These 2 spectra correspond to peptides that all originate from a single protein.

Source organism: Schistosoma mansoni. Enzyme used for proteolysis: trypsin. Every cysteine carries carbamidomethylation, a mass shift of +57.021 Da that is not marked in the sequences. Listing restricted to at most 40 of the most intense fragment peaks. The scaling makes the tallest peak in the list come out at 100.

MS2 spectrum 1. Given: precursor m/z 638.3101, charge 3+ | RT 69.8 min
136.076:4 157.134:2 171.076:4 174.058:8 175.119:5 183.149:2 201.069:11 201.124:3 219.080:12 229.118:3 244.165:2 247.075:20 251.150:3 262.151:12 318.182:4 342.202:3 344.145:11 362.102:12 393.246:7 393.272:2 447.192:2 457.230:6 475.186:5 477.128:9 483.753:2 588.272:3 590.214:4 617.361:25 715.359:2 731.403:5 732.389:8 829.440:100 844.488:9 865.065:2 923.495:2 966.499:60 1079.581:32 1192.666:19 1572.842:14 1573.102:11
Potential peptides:
1) MDMDDILIHPDLLESR - 0.99
Matched peaks: y1 175.12, y2 262.15, y5 617.36, y6 732.39, y7 829.44, y8 966.50, y8 2+ 483.75, y9 1079.58, y10 1192.67, b2 247.08, y6-NH3 715.36, a2 219.08, internal DI-CO 201.12, internal DI 229.12, internal IH 251.15, internal DIL 342.20, internal DDI 344.15, internal DMD 362.10, internal DDIL 457.23, internal MDDI 475.19, internal DMDD 477.13

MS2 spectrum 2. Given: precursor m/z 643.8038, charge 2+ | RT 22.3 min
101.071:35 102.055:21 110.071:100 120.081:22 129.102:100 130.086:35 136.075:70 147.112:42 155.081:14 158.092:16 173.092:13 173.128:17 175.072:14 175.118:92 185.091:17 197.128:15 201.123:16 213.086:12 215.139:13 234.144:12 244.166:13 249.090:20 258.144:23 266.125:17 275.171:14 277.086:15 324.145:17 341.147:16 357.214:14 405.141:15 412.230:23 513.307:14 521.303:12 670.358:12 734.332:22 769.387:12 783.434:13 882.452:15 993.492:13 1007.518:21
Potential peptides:
1) M(+15.99)EQIDELHQK - 0.99
Matched peaks: y1 147.11, y2 275.17, y3 412.23, y6 769.39, y7 882.45, b2 277.09, b3 405.14, y1-H2O 129.10, y1-NH3 130.09, y2-NH3 258.14, y8-NH3 993.49, b2-CH4SO 213.09, b3-CH4SO 341.15, a2 249.09, imm. Q 101.07, imm. E 102.06, imm. H 110.07

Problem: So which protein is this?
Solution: PCI domain-containing protein (A0A3Q0KVL4).

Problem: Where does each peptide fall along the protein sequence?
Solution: MEQIDELHQK (158-167), MDMDDILIHPDLLESR (228-243).

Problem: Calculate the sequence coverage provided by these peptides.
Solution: Sequence coverage: 26/281 residues, 9%.